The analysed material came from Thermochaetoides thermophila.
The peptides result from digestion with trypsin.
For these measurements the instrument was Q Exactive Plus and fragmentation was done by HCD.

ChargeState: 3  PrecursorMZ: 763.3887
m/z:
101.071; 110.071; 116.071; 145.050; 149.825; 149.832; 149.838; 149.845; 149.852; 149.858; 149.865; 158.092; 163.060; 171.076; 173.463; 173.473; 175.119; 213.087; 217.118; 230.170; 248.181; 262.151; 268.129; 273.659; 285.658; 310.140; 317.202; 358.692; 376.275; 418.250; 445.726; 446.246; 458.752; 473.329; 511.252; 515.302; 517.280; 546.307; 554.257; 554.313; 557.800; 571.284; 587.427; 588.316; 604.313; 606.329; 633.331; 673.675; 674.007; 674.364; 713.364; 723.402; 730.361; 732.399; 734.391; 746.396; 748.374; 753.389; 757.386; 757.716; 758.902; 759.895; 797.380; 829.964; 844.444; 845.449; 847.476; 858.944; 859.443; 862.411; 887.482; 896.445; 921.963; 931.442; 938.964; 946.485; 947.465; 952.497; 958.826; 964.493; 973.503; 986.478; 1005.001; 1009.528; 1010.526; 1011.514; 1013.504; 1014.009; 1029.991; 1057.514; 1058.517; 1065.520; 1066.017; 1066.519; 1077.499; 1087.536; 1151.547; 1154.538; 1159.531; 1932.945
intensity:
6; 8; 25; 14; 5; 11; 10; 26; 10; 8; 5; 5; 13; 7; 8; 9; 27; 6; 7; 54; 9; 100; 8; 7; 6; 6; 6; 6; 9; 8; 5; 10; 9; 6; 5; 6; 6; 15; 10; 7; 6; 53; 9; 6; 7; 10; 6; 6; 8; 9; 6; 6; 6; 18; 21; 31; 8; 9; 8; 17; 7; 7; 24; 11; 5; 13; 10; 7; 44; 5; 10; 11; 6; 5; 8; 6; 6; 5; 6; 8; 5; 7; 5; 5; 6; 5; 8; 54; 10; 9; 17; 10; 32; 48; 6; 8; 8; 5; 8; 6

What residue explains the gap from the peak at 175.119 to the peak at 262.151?
That is a gap of 87.032, so it matches serine (S) (residue mass 87.032).

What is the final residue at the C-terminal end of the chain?
Arginine (R).

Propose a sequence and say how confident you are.
[TMT6plex]-SEASSGNSQGK[TMT6plex]PEPPDSR - firm

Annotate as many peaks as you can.
101.071 [imm Q], 158.092 [y1-NH3], 175.119 [y1], 230.170 [whole tag], 262.151 [y2], 310.140 [int(PPD)], 317.202 [b1], 418.250 [a2], 446.246 [b2], 517.280 [b3], 554.257 [y5-NH3], 571.284 [y5], 604.313 [b4], 606.329 [y9^2], 730.361 [b6-H2O], 746.396 [b11^2], 748.374 [b6], 757.386 [parent-H2O^3], 757.716 [parent-NH3^3], 797.380 [y7], 859.443 [b13^2], 862.411 [b7], 921.963 [y16^2], 931.442 [b8-H2O], 986.478 [y17^2], 1005.001 [b16-H2O^2], 1014.009 [b16^2], 1057.514 [b17^2], 1077.499 [b9]

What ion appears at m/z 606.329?
The ion at m/z 606.329 is y9^2, corresponding to the last 9 residues (GKPEPPDSR), charge 2+.

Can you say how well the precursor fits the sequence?
The m/z calculates to 763.3888, so the error is -0.1 ppm.

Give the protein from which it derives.
Lon protease homolog, mitochondrial (PIM1, G0S8D7, Chaetomium thermophilum), residues 118 to 135.